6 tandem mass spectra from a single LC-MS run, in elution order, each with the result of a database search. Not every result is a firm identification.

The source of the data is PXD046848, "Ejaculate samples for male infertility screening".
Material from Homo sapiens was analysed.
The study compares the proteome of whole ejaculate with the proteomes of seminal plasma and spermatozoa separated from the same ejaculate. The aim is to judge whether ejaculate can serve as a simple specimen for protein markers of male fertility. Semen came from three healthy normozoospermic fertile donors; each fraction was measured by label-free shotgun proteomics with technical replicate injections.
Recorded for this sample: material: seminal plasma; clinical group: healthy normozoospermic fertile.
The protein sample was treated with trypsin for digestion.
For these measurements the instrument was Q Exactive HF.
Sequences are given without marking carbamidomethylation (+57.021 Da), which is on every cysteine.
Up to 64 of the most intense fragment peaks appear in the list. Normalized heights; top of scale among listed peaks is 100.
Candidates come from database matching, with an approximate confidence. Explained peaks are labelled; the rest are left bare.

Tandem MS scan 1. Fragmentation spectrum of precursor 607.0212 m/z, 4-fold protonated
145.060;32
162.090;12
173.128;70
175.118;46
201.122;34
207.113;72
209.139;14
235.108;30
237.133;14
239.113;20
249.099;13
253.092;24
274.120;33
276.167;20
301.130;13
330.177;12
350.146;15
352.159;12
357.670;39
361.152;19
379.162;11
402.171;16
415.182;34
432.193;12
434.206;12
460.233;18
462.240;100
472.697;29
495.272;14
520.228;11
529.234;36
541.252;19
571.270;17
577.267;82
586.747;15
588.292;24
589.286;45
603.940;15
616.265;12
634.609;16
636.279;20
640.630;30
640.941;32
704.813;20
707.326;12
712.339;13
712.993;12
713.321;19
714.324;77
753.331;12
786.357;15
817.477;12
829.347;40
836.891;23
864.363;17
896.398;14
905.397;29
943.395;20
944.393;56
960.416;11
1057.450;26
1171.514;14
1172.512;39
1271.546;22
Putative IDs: none found

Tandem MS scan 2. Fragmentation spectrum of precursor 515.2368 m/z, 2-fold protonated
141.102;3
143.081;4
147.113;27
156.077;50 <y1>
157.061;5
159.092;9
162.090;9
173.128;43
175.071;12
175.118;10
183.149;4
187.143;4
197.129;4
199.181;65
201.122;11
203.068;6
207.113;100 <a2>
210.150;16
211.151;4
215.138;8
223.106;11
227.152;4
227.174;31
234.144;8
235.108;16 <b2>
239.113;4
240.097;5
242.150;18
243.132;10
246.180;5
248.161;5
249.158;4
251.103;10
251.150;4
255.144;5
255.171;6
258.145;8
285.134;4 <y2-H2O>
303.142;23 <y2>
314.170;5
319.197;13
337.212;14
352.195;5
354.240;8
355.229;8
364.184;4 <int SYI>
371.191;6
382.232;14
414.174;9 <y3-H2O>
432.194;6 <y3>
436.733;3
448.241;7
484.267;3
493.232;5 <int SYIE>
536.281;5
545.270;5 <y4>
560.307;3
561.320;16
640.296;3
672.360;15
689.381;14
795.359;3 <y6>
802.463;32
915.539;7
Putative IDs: {"SFSYIEFH": "98%"}

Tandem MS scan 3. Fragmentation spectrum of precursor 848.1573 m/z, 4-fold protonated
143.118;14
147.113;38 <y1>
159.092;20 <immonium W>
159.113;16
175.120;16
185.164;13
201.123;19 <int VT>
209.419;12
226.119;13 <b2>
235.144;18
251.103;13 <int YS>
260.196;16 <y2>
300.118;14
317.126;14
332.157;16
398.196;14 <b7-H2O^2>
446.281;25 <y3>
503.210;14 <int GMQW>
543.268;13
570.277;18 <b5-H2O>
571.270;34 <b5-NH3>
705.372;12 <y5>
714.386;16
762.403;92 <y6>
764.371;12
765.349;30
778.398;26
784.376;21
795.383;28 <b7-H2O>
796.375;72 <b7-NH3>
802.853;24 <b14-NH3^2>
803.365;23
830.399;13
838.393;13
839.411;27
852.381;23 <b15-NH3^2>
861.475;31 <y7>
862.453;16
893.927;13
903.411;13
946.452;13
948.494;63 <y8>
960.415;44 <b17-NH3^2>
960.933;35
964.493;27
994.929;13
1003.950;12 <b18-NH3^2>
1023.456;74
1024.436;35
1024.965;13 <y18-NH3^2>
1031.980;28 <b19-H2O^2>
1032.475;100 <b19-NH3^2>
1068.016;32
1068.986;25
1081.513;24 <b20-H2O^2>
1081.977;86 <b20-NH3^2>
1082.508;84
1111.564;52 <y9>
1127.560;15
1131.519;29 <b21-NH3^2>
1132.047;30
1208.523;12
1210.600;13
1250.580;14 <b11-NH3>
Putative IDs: {"QPQPHPQPPPYGHCVTDSGVVYSVGMQWLK": "90%"}

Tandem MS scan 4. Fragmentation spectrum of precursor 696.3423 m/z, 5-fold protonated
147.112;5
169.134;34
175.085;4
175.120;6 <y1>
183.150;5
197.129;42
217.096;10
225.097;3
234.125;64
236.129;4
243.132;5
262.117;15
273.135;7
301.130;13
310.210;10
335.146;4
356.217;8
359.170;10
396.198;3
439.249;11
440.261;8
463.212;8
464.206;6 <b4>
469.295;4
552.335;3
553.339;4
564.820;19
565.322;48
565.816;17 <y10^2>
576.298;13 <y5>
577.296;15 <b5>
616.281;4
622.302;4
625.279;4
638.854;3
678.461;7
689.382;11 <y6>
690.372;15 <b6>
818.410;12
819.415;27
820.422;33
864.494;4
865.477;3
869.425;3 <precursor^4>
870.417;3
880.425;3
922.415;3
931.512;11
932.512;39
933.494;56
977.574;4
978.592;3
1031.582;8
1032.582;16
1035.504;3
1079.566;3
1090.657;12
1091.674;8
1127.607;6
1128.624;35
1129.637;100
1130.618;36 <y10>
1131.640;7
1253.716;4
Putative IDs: {"FTSQLLDQGTSQCYDVLSSDVQKNALAACVR isolated at M+3": "50%", "something else": "50%"}

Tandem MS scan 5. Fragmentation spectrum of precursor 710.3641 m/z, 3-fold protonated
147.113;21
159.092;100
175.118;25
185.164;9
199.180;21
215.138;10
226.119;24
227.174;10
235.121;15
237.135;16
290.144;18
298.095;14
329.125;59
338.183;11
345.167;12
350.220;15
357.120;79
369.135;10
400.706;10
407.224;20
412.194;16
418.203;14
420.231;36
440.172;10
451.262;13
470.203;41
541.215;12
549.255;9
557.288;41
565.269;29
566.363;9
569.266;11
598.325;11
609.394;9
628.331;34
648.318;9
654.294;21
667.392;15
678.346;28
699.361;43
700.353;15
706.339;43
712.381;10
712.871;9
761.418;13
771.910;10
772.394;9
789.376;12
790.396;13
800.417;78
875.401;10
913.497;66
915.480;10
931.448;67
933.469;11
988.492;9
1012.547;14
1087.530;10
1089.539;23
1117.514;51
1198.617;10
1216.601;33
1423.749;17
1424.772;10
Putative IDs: none found

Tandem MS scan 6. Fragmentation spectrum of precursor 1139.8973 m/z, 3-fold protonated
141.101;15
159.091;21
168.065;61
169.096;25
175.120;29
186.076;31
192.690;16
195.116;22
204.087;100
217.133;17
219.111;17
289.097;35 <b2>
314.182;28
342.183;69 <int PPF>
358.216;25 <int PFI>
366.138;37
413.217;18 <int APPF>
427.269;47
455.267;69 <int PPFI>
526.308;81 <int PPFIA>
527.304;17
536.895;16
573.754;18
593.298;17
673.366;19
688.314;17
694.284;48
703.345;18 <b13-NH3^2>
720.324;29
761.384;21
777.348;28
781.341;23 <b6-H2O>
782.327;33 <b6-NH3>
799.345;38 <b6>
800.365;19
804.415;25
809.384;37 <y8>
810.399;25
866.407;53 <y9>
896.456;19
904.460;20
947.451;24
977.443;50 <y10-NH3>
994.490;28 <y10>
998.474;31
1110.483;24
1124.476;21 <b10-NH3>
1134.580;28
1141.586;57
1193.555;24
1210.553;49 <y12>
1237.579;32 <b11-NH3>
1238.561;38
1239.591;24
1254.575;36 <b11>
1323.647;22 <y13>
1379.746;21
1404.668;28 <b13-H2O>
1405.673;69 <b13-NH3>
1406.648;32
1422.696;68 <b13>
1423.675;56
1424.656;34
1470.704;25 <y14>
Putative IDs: {"QCPLYHPSSALPAPPFIAFITDQGPGHQSNVA": "90%"}